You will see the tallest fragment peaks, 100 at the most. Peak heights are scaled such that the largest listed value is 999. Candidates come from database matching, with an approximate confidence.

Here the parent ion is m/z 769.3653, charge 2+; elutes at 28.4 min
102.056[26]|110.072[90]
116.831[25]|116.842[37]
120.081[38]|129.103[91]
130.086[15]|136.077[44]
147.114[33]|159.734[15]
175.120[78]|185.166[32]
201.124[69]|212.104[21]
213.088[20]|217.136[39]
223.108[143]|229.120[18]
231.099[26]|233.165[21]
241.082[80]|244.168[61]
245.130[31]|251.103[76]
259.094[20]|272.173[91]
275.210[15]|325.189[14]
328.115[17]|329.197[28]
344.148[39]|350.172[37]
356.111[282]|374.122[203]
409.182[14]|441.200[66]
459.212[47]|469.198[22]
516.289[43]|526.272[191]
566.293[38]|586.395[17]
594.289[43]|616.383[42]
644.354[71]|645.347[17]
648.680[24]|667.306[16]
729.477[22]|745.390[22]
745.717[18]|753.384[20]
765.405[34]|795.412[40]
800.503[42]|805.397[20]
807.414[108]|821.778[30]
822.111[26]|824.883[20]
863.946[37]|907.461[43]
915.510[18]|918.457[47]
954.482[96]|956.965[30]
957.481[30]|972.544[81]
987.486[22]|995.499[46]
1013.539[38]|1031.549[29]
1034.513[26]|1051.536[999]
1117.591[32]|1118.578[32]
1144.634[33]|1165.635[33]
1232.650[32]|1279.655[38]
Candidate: EEDIPFYQNQVR [probable]
Chemical formula: C68H100N18O23; Theoretical neutral mass: 1536.7209 Da; Mass error: -3.1 ppm; Intensity explained: 55%; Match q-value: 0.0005; Neutral mass: 1536.716 Da; Order not shown by the fragments: N9-V11
Annotation:
y1: 175.120
y4: 516.289
y5: 644.354
y6: 807.414
y7: 954.482
y8: 1051.536
y8^2: 526.272
y10: 1279.655
b2: 259.094
b3: 374.122
y8-17: 1034.513
b2-18: 241.082
b3-18: 356.111
b4-18: 469.198
a1: 102.056
a2: 231.099
internal-DI-28: 201.124
internal-PF-28: 217.136
internal-DI: 229.120
internal-PF: 245.130
Imm-F: 120.081
Imm-Y: 136.077

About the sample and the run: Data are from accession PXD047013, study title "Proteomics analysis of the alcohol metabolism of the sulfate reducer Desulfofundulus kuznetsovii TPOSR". Sample source (organism): Desulfofundulus sp. TPOSR. Sample conditions: strain: TPOSR (DSM 110707); genome: GCF_011393055.1; material: cells; treatment: lactate (20 mM) as electron donor; time: mid-exponential phase. The sample was digested using trypsin. MS2 spectra: HCD, acquired on Orbitrap Exploris 480.